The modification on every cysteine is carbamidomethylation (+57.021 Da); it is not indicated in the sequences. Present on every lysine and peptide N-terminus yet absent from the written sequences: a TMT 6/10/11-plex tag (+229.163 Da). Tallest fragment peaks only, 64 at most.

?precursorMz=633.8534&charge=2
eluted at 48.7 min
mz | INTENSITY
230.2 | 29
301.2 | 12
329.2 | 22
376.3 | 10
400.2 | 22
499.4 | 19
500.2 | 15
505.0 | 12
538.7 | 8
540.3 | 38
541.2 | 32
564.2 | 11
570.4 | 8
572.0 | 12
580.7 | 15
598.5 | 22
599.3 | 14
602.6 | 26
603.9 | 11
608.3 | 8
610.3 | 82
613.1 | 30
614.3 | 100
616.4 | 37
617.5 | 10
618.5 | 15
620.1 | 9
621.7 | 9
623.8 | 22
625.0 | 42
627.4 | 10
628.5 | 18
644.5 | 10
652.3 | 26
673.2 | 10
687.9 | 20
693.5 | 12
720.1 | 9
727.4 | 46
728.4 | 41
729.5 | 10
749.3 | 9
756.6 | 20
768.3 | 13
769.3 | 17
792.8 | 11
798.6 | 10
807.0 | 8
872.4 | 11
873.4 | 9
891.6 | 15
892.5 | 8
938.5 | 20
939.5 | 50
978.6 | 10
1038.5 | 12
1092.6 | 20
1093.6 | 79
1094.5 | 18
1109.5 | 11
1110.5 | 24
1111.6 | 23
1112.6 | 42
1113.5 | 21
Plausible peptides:
1. VAVVQ[Deamidated]YSDR	almost certain
Formula: C53[13C]4H92N13[15N]O18; Calculated monoisotopic mass: 1265.6819 Da; Precursor mass error: +8.2 ppm; Matched intensity: 23%; Backbone bonds with an ion: 6 of 8; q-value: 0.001; Species: Homo sapiens; Order not fixed by the main ion series: Y6-D8
Interpreted peaks: 540.3: y4; 768.3: y6 +VQ[Deamidated]; 938.5: y8 +AV; 329.2: b1 +V; 400.2: b2 +A; 499.4: b3 +V; 598.5: b4 +V; 727.4: b5 +Q[Deamidated]; 1092.6: b8 +YSD; 652.3: y5-NH3; 872.4: b6-H2O; 301.2: a1; 625.0: precursor-H2O++

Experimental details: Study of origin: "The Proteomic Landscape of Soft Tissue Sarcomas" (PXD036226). Sample origin: Homo sapiens. Proteomic profiling of formalin-fixed paraffin-embedded tumour specimens from 321 soft tissue sarcoma patients across 11 histological subtypes, to find molecular subgroups and prognostic signatures. Samples were multiplexed with TMT 11-plex alongside a pooled reference channel and fractionated, so each run holds a mix of patients. FFPE deparaffinisation, heat lysis, FASP trypsin digestion, TMT 11-plex labelling with pooled reference (131C), high-pH reversed-phase fractionation into 10 fractions, nanoLC on C18 50 cm, Orbitrap Fusion Lumos SPS-MS3. The sample: material: formalin-fixed paraffin-embedded tumour tissue; clinical group: soft tissue sarcoma; mixed: 10 sarcoma patient samples plus pooled reference; fraction: high-pH fraction 04. Proteins were cut into peptides with trypsin. Spectra from Orbitrap Fusion Lumos, fragmentation method CID. Expect fragment mass errors of up to 0.5 m/z.